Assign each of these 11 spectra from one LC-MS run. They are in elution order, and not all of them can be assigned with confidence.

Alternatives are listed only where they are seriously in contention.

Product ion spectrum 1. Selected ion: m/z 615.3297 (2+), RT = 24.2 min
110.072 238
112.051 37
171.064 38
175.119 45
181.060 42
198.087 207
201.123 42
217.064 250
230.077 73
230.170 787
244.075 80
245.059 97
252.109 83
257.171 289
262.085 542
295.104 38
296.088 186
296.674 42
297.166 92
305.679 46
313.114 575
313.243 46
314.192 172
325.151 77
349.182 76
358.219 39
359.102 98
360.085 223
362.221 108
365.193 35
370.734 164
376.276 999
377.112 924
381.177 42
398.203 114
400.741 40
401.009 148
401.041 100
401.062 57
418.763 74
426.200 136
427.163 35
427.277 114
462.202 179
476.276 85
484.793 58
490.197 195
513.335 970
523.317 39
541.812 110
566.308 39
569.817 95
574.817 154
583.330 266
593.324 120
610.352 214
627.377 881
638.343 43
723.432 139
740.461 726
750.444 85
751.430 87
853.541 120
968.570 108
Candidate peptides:
  M[+15.9949]NDILNHK[+229.1629], probability 99%
Molecular formula: C49[13C]4H89N14[15N]O16S
Order not fixed by the main ion series: none
Labelled peaks: 376.28 = y1, 513.34 = y2, 627.38 = y3, 740.46 = y4, 370.73 = y4(2+), 853.54 = y5, 427.28 = y5(2+), 968.57 = y6, 484.79 = y6(2+), 541.81 = y7(2+), 262.09 = b2, 377.11 = b3, 490.20 = b4, 610.35 = y3-17, 723.43 = y4-17, 362.22 = y4-17(2+), 418.76 = y5-17(2+), 476.28 = y6-17(2+), 198.09 = b2-64, 244.08 = b2-18, 245.06 = b2-17, 313.11 = b3-64, 359.10 = b3-18, 360.09 = b3-17, 426.20 = b4-64, 462.20 = a4, 583.33 = prec-64(2+), 230.08 = int. ND, 252.11 = int. NH, 365.19 = int. LNH, 110.07 = Imm-H, 230.17 = cleaved tag

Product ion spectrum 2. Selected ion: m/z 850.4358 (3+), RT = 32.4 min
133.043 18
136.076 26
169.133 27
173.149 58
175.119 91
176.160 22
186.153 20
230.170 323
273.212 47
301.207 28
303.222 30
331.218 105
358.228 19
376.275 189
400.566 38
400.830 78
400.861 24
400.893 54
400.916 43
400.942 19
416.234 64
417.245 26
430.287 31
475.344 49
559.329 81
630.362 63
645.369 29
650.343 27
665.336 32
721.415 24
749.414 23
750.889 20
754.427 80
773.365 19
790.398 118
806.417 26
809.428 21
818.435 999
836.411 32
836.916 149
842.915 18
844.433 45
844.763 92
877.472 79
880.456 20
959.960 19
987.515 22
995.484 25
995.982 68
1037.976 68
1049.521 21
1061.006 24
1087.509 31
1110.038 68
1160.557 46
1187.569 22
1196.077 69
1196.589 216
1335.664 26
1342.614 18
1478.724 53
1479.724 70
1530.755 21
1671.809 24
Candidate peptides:
  [+229.1629]-TVEAC[+57.0215]PVVREEGDNC[+57.0215]QVK[+229.1629] at M+1, probability 99%
Molecular formula: C100[13C]8H180N28[15N]2O36S2
Order not fixed by the main ion series: P6-E11, G12-D13, N14-Q16
Labelled peaks: 376.28 = y1, 475.34 = y2, 877.47 = y5, 1049.52 = y7, 959.96 = y14(2+), 995.48 = y15(2+), 331.22 = b1, 430.29 = b2, 559.33 = b3, 630.36 = b4, 790.40 = b5, 1671.81 = b13, 836.41 = b13(2+), 1160.56 = y8-18, 773.37 = y11-17(2+), 303.22 = a1, 844.43 = prec-17(3+), 133.04 = Imm-C(cam), 230.17 = cleaved tag, 836.92 = b13(2+) isotope, 844.76 = prec-17(3+) isotope, 995.98 = y15(2+) isotope

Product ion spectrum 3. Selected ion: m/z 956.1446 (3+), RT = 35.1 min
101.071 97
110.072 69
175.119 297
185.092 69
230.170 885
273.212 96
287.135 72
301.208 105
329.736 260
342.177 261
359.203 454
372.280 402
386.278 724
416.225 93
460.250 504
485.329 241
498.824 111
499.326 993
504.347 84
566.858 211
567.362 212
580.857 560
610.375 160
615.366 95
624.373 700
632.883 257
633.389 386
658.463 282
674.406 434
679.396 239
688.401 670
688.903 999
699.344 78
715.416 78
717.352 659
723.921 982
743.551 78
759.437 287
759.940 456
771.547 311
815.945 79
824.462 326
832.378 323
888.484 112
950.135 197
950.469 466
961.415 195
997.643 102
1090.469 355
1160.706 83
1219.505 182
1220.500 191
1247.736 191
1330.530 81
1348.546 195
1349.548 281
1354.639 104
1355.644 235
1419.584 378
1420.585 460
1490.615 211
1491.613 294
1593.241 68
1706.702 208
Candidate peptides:
  [+229.1629]-AK[+229.1629]LPEYSQAAEEEEDQETPSR at M+1, probability 99%
Molecular formula: C116[13C]8H195N29[15N]2O46
Order not fixed by the main ion series: P4-E5, Q16-E17, P19-S20
Labelled peaks: 175.12 = y1, 359.20 = y3, 460.25 = y4, 717.35 = y6, 832.38 = y7, 961.42 = y8, 1090.47 = y9, 1219.51 = y10, 1348.55 = y11, 1419.58 = y12, 1490.62 = y13, 301.21 = b1, 658.46 = b2, 329.74 = b2(2+), 771.55 = b3, 386.28 = b3(2+), 997.64 = b5, 499.33 = b5(2+), 1160.71 = b6, 580.86 = b6(2+), 1247.74 = b7, 624.37 = b7(2+), 688.40 = b8(2+), 723.92 = b9(2+), 759.44 = b10(2+), 888.48 = b12(2+), 342.18 = y3-17, 699.34 = y6-18, 1330.53 = y11-18, 615.37 = b7-18(2+), 679.40 = b8-18(2+), 273.21 = a1, 743.55 = a3, 950.14 = prec-17(3+), 185.09 = int. PS, 287.14 = int. SQA, 101.07 = Imm-Q, 230.17 = cleaved tag, 688.90 = b8(2+) isotope, 759.94 = b10(2+) isotope, 950.47 = prec-17(3+) isotope, 1220.50 = y10 isotope, 1349.55 = y11 isotope, 1420.59 = y12 isotope, 1491.61 = y13 isotope

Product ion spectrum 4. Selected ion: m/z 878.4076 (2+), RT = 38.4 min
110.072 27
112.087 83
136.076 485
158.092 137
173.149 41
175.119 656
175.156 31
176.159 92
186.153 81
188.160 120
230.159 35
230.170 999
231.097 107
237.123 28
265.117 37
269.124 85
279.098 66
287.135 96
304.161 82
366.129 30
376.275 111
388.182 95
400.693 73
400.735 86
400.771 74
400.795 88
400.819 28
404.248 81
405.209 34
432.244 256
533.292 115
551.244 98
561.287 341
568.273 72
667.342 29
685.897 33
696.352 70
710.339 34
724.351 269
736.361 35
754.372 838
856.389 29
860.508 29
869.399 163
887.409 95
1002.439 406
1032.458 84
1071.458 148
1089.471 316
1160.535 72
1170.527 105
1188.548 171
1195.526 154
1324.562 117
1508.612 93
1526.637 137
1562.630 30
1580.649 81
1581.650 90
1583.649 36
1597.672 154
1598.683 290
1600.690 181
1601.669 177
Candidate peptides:
  [+229.1629]-W[+15.9949]EYYDSVYTER, probability 90%
Molecular formula: C78[13C]4H111N16[15N]O26
Order not fixed by the main ion series: none
Labelled peaks: 175.12 = y1, 304.16 = y2, 405.21 = y3, 568.27 = y4, 667.34 = y5, 754.37 = y6, 869.40 = y7, 1032.46 = y8, 1195.53 = y9, 1324.56 = y10, 432.24 = b1, 561.29 = b2, 724.35 = b3, 887.41 = b4, 1002.44 = b5, 1089.47 = b6, 1188.55 = b7, 158.09 = y1-17, 287.14 = y2-17, 388.18 = y3-17, 551.24 = y4-17, 736.36 = y6-18, 1071.46 = b6-18, 1170.53 = b7-18, 404.25 = a1, 533.29 = a2, 696.35 = a3, 231.10 = int. TE, 237.12 = int. YT-28, 265.12 = int. YT, 279.10 = int. YD, 366.13 = int. YDS, 112.09 = Imm-R-17, 136.08 = Imm-Y, 230.17 = cleaved tag

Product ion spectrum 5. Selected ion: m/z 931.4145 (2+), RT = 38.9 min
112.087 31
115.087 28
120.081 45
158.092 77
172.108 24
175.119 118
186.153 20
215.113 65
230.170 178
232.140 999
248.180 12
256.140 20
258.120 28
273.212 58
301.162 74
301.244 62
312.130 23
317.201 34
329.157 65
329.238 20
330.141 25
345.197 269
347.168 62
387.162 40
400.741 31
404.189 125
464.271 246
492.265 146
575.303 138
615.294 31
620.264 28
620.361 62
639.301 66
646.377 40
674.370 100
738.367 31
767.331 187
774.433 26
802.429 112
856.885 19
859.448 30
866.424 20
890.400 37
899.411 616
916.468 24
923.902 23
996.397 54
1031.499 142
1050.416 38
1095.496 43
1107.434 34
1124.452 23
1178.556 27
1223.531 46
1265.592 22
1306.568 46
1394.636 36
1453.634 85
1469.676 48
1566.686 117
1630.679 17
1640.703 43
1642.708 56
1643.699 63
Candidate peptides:
  [+229.1629]-DFM[+15.9949]VQGGDFSEGN[+0.9840]GR, probability 99%
Molecular formula: C75[13C]4H117N20[15N]O29S
Order not fixed by the main ion series: G6-D8, S10-E11
Labelled peaks: 175.12 = y1, 232.14 = y2, 347.17 = y3, 404.19 = y4, 620.26 = y6, 767.33 = y7, 996.40 = y10, 1124.45 = y11, 1223.53 = y12, 345.20 = b1, 492.27 = b2, 639.30 = b3, 738.37 = b4, 866.42 = b5, 1095.50 = b8, 1630.68 = b13, 158.09 = y1-17, 215.11 = y2-17, 329.16 = y3-18, 330.14 = y3-17, 387.16 = y4-17, 1107.43 = y11-17, 1306.57 = y13-64, 1453.63 = y14-64, 575.30 = b3-64, 674.37 = b4-64, 802.43 = b5-64, 859.45 = b6-64, 916.47 = b7-64, 1031.50 = b8-64, 1265.59 = b10-64, 1394.64 = b11-64, 1566.69 = b13-64, 317.20 = a1, 464.27 = a2, 899.41 = prec-64(2+), 112.09 = Imm-R-17, 120.08 = Imm-F, 230.17 = cleaved tag

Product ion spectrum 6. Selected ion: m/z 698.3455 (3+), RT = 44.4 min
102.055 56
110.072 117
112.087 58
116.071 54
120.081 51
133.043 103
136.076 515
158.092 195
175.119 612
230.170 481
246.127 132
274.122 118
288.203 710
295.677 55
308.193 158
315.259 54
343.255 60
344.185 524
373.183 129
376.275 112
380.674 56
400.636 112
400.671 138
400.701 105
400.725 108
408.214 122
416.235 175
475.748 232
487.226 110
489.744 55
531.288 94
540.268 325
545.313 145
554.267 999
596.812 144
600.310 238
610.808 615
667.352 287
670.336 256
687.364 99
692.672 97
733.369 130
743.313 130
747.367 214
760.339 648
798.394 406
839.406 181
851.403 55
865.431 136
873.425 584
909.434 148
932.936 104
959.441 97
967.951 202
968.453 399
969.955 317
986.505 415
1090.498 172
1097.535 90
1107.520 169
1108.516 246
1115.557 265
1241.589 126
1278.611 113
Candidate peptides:
  [+229.1629]-ADRDQYELLC[+57.0215]LD[-18.0106]NTR, probability 90%
Molecular formula: C85[13C]4H142N25[15N]O30S
Order not fixed by the main ion series: A1-D2, R3-D4, D12-N13
Labelled peaks: 175.12 = y1, 487.23 = y4, 600.31 = y5, 760.34 = y6, 380.67 = y6(2+), 873.43 = y7, 986.51 = y8, 1115.56 = y9, 1278.61 = y10, 839.41 = y13(2+), 416.24 = b2, 687.36 = b4, 344.19 = b4(2+), 408.21 = b5(2+), 489.74 = b6(2+), 1107.52 = b7, 554.27 = b7(2+), 610.81 = b8(2+), 667.35 = b9(2+), 747.37 = b10(2+), 909.43 = b13(2+), 158.09 = y1-17, 373.18 = y3-17, 743.31 = y6-17, 1097.54 = y9-18, 670.34 = b4-17, 798.39 = b5-17, 1090.50 = b7-17, 692.67 = prec-17(3+), 246.13 = int. LC[+57.0215]-28, 274.12 = int. LC[+57.0215], 102.06 = Imm-E, 112.09 = Imm-R-17, 133.04 = Imm-C(cam), 136.08 = Imm-Y, 230.17 = cleaved tag

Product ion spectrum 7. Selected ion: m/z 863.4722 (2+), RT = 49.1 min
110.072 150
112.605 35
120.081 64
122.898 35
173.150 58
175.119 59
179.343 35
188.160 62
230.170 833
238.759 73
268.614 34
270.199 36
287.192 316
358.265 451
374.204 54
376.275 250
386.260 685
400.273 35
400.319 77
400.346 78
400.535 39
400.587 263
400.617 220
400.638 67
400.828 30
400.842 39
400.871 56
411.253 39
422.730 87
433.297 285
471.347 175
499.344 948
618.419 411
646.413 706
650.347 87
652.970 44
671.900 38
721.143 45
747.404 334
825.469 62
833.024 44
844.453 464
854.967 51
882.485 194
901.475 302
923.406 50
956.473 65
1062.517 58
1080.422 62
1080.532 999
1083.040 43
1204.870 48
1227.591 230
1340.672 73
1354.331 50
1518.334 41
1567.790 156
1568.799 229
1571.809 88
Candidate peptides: no peptide assigned

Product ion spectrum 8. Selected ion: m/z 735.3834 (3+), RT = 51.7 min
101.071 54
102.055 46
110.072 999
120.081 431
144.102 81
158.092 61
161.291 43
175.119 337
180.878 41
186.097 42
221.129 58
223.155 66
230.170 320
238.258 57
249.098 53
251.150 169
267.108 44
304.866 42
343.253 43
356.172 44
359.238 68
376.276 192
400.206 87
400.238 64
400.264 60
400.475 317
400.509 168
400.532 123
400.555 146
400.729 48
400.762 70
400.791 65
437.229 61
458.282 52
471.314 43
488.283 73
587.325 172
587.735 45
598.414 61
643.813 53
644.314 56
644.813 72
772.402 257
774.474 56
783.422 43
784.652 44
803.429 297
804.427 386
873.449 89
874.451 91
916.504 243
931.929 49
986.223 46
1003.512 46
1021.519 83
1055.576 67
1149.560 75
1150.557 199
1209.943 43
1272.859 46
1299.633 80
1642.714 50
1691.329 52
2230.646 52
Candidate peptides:
  [+229.1629]-DLEGQTFEHLSVEELAR at M+2, probability 98%
Molecular formula: C93[13C]4H153N24[15N]O33
Order not fixed by the main ion series: D1-L2, G4-Q5, F7-E8, S11-E13, L15-A16
Labelled peaks: 175.12 = y1, 359.24 = y3, 488.28 = y4, 803.43 = y7, 916.50 = y8, 458.28 = b2, 587.33 = b3, 772.40 = b5, 873.45 = b6, 1149.56 = b8, 643.81 = b9(2+), 158.09 = y1-17, 1003.51 = b7-17, 223.16 = int. HL-28, 249.10 = int. EH-18, 251.15 = int. HL, 267.11 = int. EH, 101.07 = Imm-Q, 102.06 = Imm-E, 110.07 = Imm-H, 120.08 = Imm-F, 230.17 = cleaved tag, 644.31 = b9(2+) isotope, 644.81 = b9(2+) 2nd isotope, 804.43 = y7 isotope, 874.45 = b6 isotope, 1150.56 = b8 isotope

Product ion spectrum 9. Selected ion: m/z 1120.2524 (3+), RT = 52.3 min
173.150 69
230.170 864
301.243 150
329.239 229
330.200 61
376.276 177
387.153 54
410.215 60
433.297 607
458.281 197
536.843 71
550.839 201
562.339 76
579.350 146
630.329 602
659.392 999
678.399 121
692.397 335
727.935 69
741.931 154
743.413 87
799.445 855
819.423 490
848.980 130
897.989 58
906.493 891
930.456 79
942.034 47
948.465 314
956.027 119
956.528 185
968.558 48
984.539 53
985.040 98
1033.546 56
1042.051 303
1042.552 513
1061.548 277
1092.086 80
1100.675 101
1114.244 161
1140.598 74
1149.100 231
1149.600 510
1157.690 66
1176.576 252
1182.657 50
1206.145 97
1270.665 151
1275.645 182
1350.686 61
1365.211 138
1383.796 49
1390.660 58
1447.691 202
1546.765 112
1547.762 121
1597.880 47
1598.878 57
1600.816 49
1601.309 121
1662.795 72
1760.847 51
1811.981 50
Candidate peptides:
  [+229.1629]-VEGDLK[+229.1629]GPEVDVDVGDVDIEC[+57.0215]PEGK[+229.1629] at M+1, probability 99%
Molecular formula: C136[13C]12H240N31[15N]3O51S
Order not fixed by the main ion series: G3-D4, P8-E9
Labelled peaks: 376.28 = y1, 433.30 = y2, 562.34 = y3, 659.39 = y4, 330.20 = y4(2+), 819.42 = y5, 410.22 = y5(2+), 948.47 = y6, 1061.55 = y7, 1176.58 = y8, 1275.65 = y9, 1390.66 = y10, 1447.69 = y11, 1546.77 = y12, 1760.85 = y14, 329.24 = b1, 458.28 = b2, 630.33 = b4, 743.41 = b5, 1100.68 = b6, 550.84 = b6(2+), 1157.69 = b7, 579.35 = b7(2+), 1383.80 = b9, 692.40 = b9(2+), 741.93 = b10(2+), 1597.88 = b11, 799.45 = b11(2+), 848.98 = b12(2+), 1811.98 = b13, 906.49 = b13(2+), 956.03 = b14(2+), 984.54 = b15(2+), 1042.05 = b16(2+), 1149.10 = b18(2+), 930.46 = y6-18, 1033.55 = b16-17(2+), 301.24 = a1, 1114.24 = prec-17(3+), 387.15 = int. DVGD, 230.17 = cleaved tag, 956.53 = b14(2+) isotope, 985.04 = b15(2+) isotope, 1042.55 = b16(2+) isotope, 1149.60 = b18(2+) isotope, 1547.76 = y12 isotope, 1598.88 = b11 isotope

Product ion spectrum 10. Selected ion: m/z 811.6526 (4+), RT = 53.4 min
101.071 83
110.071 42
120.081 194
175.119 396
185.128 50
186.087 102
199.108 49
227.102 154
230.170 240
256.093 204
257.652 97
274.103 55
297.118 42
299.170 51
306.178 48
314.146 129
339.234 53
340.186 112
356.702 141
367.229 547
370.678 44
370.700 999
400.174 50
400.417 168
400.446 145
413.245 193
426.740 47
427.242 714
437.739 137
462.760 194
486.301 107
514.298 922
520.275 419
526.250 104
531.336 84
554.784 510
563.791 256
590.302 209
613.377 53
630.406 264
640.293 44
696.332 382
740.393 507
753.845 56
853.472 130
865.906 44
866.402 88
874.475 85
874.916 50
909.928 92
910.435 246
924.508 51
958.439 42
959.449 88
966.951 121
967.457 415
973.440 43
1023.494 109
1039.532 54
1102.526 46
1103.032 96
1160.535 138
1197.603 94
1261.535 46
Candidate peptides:
  [+229.1629]-HFPELADSAIN[+0.9840]AQLDLC[+57.0215]EDEDVSIRR, probability 50%
  [+229.1629]-HFPELADSAINAQ[+0.9840]LDLC[+57.0215]EDEDVSIRR, probability 30%
  [+229.1629]-HFPELADSAINAQLDLC[+57.0215]EDEDVSIRR at M+1, probability 15%
Labelled peaks (best match): 175.12 = y1, 531.34 = y4, 630.41 = y5, 874.48 = y7, 437.74 = y7(2+), 696.33 = y11(2+), 753.85 = y12(2+), 909.93 = y15(2+), 967.46 = y16(2+), 1103.03 = y19(2+), 1160.54 = y20(2+), 367.23 = b1, 514.30 = b2, 257.65 = b2(2+), 306.18 = b3(2+), 740.39 = b4, 370.70 = b4(2+), 853.47 = b5, 427.24 = b5(2+), 924.51 = b6, 462.76 = b6(2+), 1039.53 = b7, 520.28 = b7(2+), 563.79 = b8(2+), 1197.60 = b9, 613.38 = y5-17, 865.91 = y14-17(2+), 958.44 = y16-18(2+), 554.78 = b8-18(2+), 590.30 = b9-18(2+), 339.23 = a1, 486.30 = a2, 185.13 = int. LA, 199.11 = int. PE-28, 227.10 = int. PE, 256.09 = int. ADS-18, 274.10 = int. ADS, 340.19 = int. PEL, 526.25 = int. PELAD, 101.07 = Imm-Q, 110.07 = Imm-H, 120.08 = Imm-F, 230.17 = cleaved tag, 866.40 = y14-17(2+) isotope

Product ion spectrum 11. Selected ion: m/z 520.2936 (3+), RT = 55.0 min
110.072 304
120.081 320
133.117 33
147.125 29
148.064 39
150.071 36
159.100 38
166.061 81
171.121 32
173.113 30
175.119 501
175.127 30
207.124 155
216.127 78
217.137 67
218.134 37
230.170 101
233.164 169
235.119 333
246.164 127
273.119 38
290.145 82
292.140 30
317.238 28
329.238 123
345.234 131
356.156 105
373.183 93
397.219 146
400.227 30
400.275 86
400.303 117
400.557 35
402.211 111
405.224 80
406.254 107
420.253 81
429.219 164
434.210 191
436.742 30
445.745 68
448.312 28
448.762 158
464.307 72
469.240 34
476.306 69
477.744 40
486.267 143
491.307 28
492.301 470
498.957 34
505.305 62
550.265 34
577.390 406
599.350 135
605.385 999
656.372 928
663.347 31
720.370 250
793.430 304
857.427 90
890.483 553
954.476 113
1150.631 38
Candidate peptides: unknown

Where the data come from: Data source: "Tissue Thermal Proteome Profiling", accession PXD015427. Sample species: Rattus norvegicus. Thermal proteome profiling is applied to tissues from animals dosed with the histone deacetylase inhibitor panobinostat, and to whole blood, to map proteome-wide thermal stability and organ-specific target and off-target engagement. Samples heated across a temperature range are multiplexed with TMT10 labels, so each run holds several temperature points. The proteins had been digested by trypsin. Instrument: Q Exactive (fragmentation by HCD).